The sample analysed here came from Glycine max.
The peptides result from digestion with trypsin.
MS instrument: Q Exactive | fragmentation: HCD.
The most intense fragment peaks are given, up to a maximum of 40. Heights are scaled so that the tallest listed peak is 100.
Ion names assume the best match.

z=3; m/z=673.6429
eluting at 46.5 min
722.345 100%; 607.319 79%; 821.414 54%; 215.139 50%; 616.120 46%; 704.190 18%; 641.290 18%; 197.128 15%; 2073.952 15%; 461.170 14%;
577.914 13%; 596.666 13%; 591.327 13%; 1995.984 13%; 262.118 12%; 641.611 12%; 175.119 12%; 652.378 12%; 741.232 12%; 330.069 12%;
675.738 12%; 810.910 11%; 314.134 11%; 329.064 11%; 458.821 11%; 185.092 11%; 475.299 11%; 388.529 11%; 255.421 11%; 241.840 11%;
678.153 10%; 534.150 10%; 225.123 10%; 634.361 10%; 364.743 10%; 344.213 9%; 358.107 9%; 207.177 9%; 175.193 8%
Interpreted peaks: 175.119 is y1 +R, 607.319 is y5, 722.345 is y6 +N[Deamidated], 821.414 is y7 +V, 641.290 is y11 2+, 225.123 is b2-H2O, 215.139 is a2, 185.092 is int PS, 262.118 is int FN, 314.134 is int PSE, 461.170 is int PSEM[Oxidation]
Call: ELAFNYPSEM[Oxidation]VN[Deamidated]GVFER
Conf.: very likely
Error: -1.1 ppm | Intensity explained: 51% | Order not fixed by the main ion series: E1-Y6, P7-M10, G13-E16